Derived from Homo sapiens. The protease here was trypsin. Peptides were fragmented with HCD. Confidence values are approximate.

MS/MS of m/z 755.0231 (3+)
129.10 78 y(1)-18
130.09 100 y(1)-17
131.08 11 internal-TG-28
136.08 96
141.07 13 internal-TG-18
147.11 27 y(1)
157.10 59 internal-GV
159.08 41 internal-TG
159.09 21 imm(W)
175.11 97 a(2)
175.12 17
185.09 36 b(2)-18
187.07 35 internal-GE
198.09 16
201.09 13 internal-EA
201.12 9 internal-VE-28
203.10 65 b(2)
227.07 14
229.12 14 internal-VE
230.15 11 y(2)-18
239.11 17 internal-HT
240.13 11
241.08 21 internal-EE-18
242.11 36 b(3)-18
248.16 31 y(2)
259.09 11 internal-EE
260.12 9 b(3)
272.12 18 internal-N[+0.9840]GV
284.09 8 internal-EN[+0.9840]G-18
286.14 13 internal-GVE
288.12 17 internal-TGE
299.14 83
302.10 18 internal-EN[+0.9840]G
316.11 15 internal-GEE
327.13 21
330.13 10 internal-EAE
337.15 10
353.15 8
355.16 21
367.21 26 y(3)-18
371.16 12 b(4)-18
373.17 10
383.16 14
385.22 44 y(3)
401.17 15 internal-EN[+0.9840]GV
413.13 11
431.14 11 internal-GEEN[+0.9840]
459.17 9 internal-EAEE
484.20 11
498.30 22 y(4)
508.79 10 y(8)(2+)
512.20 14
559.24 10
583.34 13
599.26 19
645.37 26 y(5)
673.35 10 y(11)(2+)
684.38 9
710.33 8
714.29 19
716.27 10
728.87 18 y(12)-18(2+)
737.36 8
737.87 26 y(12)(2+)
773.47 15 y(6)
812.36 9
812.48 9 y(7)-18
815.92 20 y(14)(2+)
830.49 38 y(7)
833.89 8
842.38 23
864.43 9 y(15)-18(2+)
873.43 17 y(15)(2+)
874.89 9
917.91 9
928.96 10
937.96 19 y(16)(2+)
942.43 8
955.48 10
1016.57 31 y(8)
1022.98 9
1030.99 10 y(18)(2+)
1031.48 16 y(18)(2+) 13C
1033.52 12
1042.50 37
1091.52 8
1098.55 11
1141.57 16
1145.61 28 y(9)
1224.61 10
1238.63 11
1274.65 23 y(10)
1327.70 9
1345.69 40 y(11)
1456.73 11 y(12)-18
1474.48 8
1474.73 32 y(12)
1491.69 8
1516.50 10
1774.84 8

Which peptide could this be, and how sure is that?
1. TTGEEN[+0.9840]GVEAEEWGKFLHTK: confident

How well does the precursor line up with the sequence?
The theoretical m/z is 755.0220, which gives an error of +1.5 ppm.